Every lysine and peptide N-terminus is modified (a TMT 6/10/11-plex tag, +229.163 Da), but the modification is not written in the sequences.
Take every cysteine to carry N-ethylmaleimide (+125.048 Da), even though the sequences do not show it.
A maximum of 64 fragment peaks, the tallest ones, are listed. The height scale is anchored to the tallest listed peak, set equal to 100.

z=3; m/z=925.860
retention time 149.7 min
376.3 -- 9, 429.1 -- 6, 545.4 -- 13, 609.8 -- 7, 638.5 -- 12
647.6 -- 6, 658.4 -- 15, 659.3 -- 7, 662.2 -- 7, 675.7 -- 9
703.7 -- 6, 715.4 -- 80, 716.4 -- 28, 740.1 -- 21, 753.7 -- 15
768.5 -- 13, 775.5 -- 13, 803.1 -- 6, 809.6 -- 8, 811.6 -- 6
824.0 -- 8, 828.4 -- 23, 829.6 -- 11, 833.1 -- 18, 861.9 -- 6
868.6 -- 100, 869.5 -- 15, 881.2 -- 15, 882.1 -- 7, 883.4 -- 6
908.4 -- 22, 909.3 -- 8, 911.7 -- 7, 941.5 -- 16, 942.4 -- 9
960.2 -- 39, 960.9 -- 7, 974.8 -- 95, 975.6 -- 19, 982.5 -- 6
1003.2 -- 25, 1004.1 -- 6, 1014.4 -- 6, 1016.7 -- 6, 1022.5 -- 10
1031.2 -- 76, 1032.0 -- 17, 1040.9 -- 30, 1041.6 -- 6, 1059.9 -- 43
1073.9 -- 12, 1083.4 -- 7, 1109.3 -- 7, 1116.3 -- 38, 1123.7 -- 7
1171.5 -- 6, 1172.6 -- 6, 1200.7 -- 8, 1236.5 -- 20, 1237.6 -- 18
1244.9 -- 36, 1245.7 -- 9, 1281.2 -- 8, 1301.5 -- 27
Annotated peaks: 868.6 is b15++; 974.8 is b17++; 715.4 is y6+; 1031.2 is b18++; 1059.9 is b19++; 1116.3 is b20++; 1244.9 is b22++; 716.4 is y6+ isotope; 1301.5 is b23++; 828.4 is y7+; 740.1 is b12++; 1236.5 is b10+; 1237.6 is b10+ isotope; 833.1 is b14++; 941.5 is y8+; 658.4 is y5+; 775.5 is b13++; 545.4 is y4+; 829.6 is y7+ isotope; 1022.5 is b8+; 942.4 is y8+ isotope; 824.0 is b14-H2O++; 659.3 is y5+ isotope; 1123.7 is b9+
Call: FLGGTTDTTILEADAVLLGLQEIR (high)
Monoisotopic mass: 2774.5269 Da | Intensity explained: 63% | From protein: Small ribosomal subunit protein bS1m (Mrps28, Q9CY16) | Organism: Mus musculus | Measured neutral mass: 2774.558 Da

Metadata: Taxon: Mus musculus. Proteolysis was carried out with trypsin. The measurements used LTQ Orbitrap Velos as the mass spectrometer and CID for fragmentation. MS2 resolution: low (0.5 m/z tolerance).